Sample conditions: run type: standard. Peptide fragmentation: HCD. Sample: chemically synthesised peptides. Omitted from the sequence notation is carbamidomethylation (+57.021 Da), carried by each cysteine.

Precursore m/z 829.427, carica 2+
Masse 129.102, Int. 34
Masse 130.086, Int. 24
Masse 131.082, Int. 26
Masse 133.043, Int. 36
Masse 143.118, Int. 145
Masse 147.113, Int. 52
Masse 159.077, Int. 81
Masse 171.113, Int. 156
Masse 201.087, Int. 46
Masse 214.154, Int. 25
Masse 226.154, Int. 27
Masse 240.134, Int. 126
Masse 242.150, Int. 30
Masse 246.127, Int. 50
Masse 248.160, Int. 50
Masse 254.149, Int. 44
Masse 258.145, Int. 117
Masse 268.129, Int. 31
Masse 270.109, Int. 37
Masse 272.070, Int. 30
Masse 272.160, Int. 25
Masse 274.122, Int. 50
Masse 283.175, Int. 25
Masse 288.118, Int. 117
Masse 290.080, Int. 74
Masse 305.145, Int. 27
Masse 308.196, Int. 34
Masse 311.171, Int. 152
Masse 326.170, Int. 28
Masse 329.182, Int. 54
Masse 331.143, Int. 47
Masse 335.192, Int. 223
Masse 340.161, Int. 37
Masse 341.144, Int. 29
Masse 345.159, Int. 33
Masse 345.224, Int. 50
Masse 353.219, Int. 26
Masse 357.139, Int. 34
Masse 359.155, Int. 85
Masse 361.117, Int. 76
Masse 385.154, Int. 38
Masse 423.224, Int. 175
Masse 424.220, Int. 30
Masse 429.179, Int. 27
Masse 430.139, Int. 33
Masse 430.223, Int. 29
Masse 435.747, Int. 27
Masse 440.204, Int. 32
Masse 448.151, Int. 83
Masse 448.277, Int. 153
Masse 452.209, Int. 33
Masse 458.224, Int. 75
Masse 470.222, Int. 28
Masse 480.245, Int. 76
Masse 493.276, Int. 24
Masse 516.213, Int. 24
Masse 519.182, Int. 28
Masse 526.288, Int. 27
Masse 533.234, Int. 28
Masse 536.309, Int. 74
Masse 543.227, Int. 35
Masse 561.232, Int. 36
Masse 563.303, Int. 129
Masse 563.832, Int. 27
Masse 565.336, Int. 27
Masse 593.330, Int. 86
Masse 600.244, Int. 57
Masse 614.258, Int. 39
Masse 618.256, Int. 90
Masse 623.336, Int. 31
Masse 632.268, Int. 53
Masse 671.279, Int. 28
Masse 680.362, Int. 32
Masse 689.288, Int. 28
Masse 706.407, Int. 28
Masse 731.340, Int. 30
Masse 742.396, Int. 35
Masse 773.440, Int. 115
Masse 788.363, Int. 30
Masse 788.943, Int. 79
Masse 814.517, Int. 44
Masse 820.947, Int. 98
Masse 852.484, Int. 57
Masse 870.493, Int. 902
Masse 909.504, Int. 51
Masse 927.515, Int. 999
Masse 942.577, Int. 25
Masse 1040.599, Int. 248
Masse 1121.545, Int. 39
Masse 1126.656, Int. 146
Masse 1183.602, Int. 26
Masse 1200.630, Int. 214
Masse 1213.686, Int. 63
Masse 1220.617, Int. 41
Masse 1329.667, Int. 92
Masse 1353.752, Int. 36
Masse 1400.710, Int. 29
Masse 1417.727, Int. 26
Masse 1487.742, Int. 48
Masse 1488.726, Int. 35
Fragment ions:
ion	m/z
y1	147.11
y2	248.16
y3	335.19
y4	448.28
y5	563.30
y7	773.44
y8	870.49
y8^2	435.75
y9	927.52
y10	1040.60
y11	1200.63
y12	1329.67
y13	1400.71
y14	1487.74
b2	171.11
b3	258.15
b4	329.18
b5	458.22
b6	618.26
b7	731.34
b8	788.36
y1-H2O	129.10
y1-NH3	130.09
y8-H2O	852.48
y9-H2O	909.50
y11-NH3	1183.60
b3-H2O	240.13
b4-H2O	311.17
b6-H2O	600.24
a2	143.12
int. SA-CO	131.08
int. SA	159.08
int. AE	201.09
int. CL-CO	246.13
int. SAE-H2O	270.11
int. EC-H2O	272.07
int. CL	274.12
int. SAE	288.12
int. EC	290.08
int. PPL	308.20
int. PLD	326.17
int. CLG	331.14
int. AEC	361.12
int. PPLD	423.22
int. SAEC	448.15
int. PLDIS	526.29
int. PPLDI	536.31
int. PPLDIS	623.34
C(cam) immonium	133.04
Peptide: AVSAECLGPPLDISTK, 0.99
Modified residues: only the fixed ones
Formula: C71H120N18O25S
Theoretical neutral mass: 1656.8393 Da
Matched intensity: 73%
Bonds covered: 13 of 15